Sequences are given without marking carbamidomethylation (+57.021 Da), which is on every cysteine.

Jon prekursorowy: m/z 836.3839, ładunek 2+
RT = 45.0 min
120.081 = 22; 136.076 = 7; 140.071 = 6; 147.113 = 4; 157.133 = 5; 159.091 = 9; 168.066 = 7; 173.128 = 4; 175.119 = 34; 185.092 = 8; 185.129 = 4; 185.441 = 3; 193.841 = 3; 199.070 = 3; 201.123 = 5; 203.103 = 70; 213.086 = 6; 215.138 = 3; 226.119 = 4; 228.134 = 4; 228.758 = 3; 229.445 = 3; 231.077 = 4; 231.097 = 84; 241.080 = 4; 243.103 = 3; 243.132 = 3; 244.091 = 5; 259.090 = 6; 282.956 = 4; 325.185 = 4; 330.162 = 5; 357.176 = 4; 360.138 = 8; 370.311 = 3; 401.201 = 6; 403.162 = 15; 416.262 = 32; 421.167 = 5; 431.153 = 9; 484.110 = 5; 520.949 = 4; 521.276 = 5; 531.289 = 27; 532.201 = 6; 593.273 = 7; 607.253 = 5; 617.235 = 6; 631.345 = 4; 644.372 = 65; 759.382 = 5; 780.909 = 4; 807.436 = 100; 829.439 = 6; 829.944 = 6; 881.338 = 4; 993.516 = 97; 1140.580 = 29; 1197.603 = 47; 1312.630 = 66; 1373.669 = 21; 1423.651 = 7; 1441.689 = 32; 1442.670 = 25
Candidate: TEEN(+0.98)GFWYLDQIR
Assignment confidence: 0.99
PTMs: deamidation on N4
Theoretical neutral mass: 1670.7577 Da
Error: -2.6 ppm
Matched intensity: 72%
Cleavages seen: 10 of 12
Observed mass: 1670.753 Da
Stretches of unproven order: T1-E2, Q11-I12
Interpreted peaks:
120.081 = 22 [imm(F)]; 136.076 = 7 [imm(Y)]; 140.071 = 6 [n/a]; 147.113 = 4 [n/a]; 157.133 = 5 [n/a]; 159.091 = 9 [imm(W)]; 168.066 = 7 [n/a]; 173.128 = 4 [n/a]; 175.119 = 34 [y1]; 185.092 = 8 [n/a]; 185.129 = 4 [n/a]; 185.441 = 3 [n/a]; 193.841 = 3 [n/a]; 199.070 = 3 [n/a]; 201.123 = 5 [n/a]; 203.103 = 70 [a2]; 213.086 = 6 [b2-H2O]; 215.138 = 3 [n/a]; 226.119 = 4 [n/a]; 228.134 = 4 [n/a]; 228.758 = 3 [n/a]; 229.445 = 3 [n/a]; 231.077 = 4 [n/a]; 231.097 = 84 [b2]; 241.080 = 4 [n/a]; 243.103 = 3 [n/a]; 243.132 = 3 [n/a]; 244.091 = 5 [int DQ]; 259.090 = 6 [n/a]; 282.956 = 4 [n/a]; 325.185 = 4 [n/a]; 330.162 = 5 [n/a]; 357.176 = 4 [int LDQ]; 360.138 = 8 [b3]; 370.311 = 3 [n/a]; 401.201 = 6 [n/a]; 403.162 = 15 [n/a]; 416.262 = 32 [y3]; 421.167 = 5 [n/a]; 431.153 = 9 [n/a]; 484.110 = 5 [n/a]; 520.949 = 4 [n/a]; 521.276 = 5 [n/a]; 531.289 = 27 [y4]; 532.201 = 6 [n/a]; 593.273 = 7 [n/a]; 607.253 = 5 [n/a]; 617.235 = 6 [n/a]; 631.345 = 4 [n/a]; 644.372 = 65 [y5]; 759.382 = 5 [n/a]; 780.909 = 4 [n/a]; 807.436 = 100 [y6]; 829.439 = 6 [n/a]; 829.944 = 6 [n/a]; 881.338 = 4 [n/a]; 993.516 = 97 [y7]; 1140.580 = 29 [y8]; 1197.603 = 47 [y9]; 1312.630 = 66 [y10]; 1373.669 = 21 [n/a]; 1423.651 = 7 [y11-H2O]; 1441.689 = 32 [n/a]; 1442.670 = 25 [n/a]

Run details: Species of origin: Homo sapiens. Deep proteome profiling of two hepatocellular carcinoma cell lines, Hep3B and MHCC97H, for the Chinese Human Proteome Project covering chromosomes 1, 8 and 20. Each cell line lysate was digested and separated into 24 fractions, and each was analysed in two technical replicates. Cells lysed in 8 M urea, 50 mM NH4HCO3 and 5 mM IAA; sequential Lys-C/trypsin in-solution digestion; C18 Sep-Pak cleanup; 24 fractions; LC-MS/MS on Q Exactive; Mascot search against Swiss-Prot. Recorded for this sample: run type: fraction series; strain: Hep3B; material: cells; health: hepatocellular carcinoma; method: Q Exactive, data-dependent LC-MS/MS; fraction: fraction 4. Which fragmentation method? HCD.